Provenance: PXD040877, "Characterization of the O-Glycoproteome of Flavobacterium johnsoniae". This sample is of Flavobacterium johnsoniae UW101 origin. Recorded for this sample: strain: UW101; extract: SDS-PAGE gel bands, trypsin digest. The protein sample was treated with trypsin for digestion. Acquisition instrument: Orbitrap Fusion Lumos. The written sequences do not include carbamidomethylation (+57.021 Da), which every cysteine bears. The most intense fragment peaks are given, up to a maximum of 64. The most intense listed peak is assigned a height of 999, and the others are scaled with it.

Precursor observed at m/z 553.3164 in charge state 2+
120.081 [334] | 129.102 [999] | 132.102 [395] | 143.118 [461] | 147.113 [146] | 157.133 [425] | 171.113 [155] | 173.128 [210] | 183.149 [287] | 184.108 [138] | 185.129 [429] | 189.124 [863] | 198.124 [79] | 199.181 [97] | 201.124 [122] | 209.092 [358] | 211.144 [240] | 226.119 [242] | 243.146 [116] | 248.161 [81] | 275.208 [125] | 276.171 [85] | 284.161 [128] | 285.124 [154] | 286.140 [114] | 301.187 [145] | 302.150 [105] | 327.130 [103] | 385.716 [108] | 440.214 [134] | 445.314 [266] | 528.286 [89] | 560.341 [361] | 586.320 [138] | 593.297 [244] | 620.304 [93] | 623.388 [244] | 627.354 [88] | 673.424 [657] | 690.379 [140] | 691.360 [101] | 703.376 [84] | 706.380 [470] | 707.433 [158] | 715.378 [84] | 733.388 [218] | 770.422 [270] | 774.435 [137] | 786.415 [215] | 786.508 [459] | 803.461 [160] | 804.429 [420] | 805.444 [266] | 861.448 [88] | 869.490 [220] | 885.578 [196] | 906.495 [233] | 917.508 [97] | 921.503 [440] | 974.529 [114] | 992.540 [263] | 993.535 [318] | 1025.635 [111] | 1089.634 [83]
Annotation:
ion	m/z
y1 +I	132.102
y2 +G	189.124
y7	774.435
y8 +F	921.503
y9 +A	992.540
b2 +IA	185.129
b6	703.376
b7 +T	804.429
b8 +L	917.508
b9 +G	974.529
y2-H2O	171.113
b7-H2O	786.415
a2	157.133
imm(F)	120.081
y9 isotope	993.535
Leading candidate: IAFKNETLGI (secure, 99%)
PTMs: none
Chemical formula: C51H84N12O15
Calculated mass: 1104.6179 Da
Precursor error: +0.3 ppm
Matched intensity: 31%
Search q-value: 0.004
From protein: Secretion system C-terminal sorting domain-containing protein (Fjoh_3296, A5FEQ3)
Location: 501-510
Species: Flavobacterium johnsoniae
Neutral mass: 1104.618 Da
Residues whose order the peaks leave open: K4-E6